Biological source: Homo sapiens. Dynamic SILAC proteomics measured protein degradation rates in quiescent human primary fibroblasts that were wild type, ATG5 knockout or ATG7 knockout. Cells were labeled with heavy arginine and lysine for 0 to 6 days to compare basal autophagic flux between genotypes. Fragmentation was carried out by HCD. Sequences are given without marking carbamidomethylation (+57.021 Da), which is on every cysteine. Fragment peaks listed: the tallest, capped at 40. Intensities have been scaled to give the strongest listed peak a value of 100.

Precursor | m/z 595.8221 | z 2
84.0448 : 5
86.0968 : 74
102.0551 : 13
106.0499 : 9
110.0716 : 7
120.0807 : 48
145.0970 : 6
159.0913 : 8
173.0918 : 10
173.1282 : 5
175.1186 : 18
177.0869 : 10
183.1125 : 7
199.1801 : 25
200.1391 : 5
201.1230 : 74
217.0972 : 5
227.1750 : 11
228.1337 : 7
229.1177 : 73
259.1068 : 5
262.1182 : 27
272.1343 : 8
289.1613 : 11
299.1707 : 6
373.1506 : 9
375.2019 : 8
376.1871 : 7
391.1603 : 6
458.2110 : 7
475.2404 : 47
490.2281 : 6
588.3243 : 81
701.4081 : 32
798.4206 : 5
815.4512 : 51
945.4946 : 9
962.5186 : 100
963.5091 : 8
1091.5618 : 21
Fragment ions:
imm. E-H2O 84.04
imm. L/I 86.10
imm. E 102.06
imm. F 120.08
imm. W 159.09
y1+ 175.12
int. IL-CO 199.18
int. NI-CO 200.14
a2+ 201.12
int. IL 227.18
int. NI 228.13
b2+ 229.12
int. FN 262.12
y2-NH3+ 272.13
y2+ 289.16
int. EFN-H2O 373.15
int. FNI 375.20
b3+ 376.19
int. EFN 391.16
y3-NH3+ 458.21
y3+ 475.24
b4+ 490.23
y4+ 588.32
y5+ 701.41
y6-NH3+ 798.42
y6+ 815.45
y7-NH3+ 945.49
y7+ 962.52
y8+ 1091.56
Candidate: VEFNILWNR (prob. 99%)
Modifications: none | Theoretical neutral mass: 1189.6244 Da | Share of listed intensity explained: 91% | Backbone bonds with an ion: 8 of 8 | From protein: Calpain-1 catalytic subunit (CAPN1, P07384) | Species: Homo sapiens | Stretches of unproven order: none